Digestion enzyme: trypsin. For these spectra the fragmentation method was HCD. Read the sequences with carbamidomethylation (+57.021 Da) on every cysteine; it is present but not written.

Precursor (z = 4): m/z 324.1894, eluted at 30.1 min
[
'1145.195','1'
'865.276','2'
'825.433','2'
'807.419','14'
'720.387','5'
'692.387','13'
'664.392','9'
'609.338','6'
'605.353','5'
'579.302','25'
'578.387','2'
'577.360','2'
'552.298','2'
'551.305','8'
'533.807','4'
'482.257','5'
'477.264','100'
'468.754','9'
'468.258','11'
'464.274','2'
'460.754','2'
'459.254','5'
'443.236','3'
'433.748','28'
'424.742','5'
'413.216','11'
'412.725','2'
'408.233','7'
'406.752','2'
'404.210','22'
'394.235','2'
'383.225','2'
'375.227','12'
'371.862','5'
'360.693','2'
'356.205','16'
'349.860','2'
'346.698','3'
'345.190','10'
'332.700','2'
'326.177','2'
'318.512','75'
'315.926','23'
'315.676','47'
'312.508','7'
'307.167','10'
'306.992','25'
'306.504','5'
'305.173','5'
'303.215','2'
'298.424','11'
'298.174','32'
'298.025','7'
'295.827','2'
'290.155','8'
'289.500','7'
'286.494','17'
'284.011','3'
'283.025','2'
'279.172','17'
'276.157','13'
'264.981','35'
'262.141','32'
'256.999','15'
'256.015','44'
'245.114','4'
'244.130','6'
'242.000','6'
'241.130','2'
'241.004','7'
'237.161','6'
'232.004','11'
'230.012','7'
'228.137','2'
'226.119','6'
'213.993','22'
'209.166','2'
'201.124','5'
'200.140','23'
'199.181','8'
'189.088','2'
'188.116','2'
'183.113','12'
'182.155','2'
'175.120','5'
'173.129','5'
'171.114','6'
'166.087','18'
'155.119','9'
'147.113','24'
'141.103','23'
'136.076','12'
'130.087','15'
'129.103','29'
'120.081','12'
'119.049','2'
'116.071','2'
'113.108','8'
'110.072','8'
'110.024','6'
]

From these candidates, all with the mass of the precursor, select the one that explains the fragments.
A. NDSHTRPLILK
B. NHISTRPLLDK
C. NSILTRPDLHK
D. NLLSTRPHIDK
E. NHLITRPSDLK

D

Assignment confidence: near certain, 99%
Ion assignments:
imm(H) 110.072
y1-H2O 129.103
y1-NH3 130.087
y1 147.113
y3++ 188.116
a2 200.140
b2 228.137
y2-H2O 244.130
y2-NH3 245.114
y2 262.141
y7+++ 289.500
y5++ 305.173
y8+++ 318.512
internal-STR 345.190
y9+++ 356.205
y3 375.227
y6++ 383.225
y7-H2O++ 424.742
y7++ 433.748
y8-H2O++ 468.258
y8-NH3++ 468.754
y8++ 477.264
y9++ 533.807
y5 609.338